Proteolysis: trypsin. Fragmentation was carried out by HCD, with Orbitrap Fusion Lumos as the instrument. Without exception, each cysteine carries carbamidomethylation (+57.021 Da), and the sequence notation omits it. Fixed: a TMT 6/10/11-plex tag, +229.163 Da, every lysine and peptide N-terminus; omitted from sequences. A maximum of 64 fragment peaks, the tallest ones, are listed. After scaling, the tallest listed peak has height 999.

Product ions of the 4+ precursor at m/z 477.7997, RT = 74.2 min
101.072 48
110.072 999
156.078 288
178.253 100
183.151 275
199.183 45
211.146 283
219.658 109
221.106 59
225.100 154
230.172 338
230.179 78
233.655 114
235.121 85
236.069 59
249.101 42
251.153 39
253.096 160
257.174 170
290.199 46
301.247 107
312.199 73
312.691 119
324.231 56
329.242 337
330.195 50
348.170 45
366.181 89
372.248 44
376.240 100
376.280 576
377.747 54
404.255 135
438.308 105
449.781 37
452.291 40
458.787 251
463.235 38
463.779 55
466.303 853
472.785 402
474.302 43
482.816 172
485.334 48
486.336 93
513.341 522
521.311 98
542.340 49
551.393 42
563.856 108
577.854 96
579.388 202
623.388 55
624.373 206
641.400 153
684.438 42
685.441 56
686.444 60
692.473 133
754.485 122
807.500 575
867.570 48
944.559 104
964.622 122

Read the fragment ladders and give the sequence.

Precursor neutral mass is 1907.170 Da (m/z 477.7997, charge state 4+).

y ladder, read from the C-terminal end, beginning with water plus a proton (19.018):
y1 376.280: +357.262 = K(+229.16)
y2 513.341: +137.061 = H
y3 641.400: +128.059 = Q
y4 754.485: +113.085 = L/I
y5 867.570: +113.085 = L/I
y6 964.622: +97.052 = P
MH+ minus the last y ion: 943.55 = a gap of unknown composition

b series from the N-terminal end, starting value H+ (1.007):
b1 329.242: +328.235 = V with the terminal +229.16
b2 466.303: +137.061 = H
b3 579.388: +113.085 = L/I
b4 692.473: +113.085 = L/I
b5 807.500: +115.027 = D
b6 944.559: +137.059 = H

Peptide match VHILDHPLIQHK; calc. mass 1907.151 Da. Note that the steps do not separate L from I.

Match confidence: almost certain, 99%
Ions assigned: Imm-H at 110.072 | b2 at 466.303 | y1 at 376.280 | b5 at 807.500 | y2 at 513.341 | b6++ at 472.785 | whole tag at 230.172 | b1 at 329.242 | PL internal at 211.146 | PL-CO internal at 183.151 | y3-NH3 at 624.373 | b3 at 579.388 | y6++ at 482.816 | y2++ at 257.174 | DH internal at 253.096 | DH-CO internal at 225.100 | y3 at 641.400 | b5++ at 404.255 | b4 at 692.473 | y4 at 754.485 | y6 at 964.622 | y3-NH3++ at 312.691 | b2++ at 233.655 | a1 at 301.247 | a2 at 438.308 | b6 at 944.559 | b7++ at 521.311 | b8++ at 577.854 | LDH internal at 366.181 | HP internal at 235.121 | PLI internal at 324.231 | y3-H2O at 623.388 | b6-H2O++ at 463.779 | y4++ at 377.747 | Imm-Q at 101.072 | y5 at 867.570 | b3++ at 290.199 | y6-NH3++ at 474.302 | a3 at 551.393 | PLIQ internal at 452.291 | HI internal at 251.153 | LDHP internal at 463.235